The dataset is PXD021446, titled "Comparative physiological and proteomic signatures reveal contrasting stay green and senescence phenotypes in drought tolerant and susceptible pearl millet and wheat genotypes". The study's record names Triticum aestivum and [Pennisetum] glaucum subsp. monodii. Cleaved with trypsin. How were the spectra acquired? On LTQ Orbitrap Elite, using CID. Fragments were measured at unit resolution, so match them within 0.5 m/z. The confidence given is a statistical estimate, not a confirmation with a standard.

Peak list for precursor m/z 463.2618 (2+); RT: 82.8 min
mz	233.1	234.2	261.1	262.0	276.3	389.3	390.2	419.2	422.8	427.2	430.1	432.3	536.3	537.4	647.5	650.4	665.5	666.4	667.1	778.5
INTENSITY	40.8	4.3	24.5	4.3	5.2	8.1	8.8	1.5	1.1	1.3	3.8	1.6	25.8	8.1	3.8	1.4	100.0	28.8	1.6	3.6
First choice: FIEFLTR
Posterior probability: 0.99
Precursor mass error: +2.3 ppm
Intensity explained: 90%
Observed mass: 924.509 Da
Residues whose order the peaks leave open: T6-R7
Annotation:
y2	276.3
y3	389.3
y4	536.3
y5	665.5
y6	778.5
b2	261.1
b3	390.2
b5	650.4
y5-H2O	647.5
a2	233.1
y5 iso1	666.4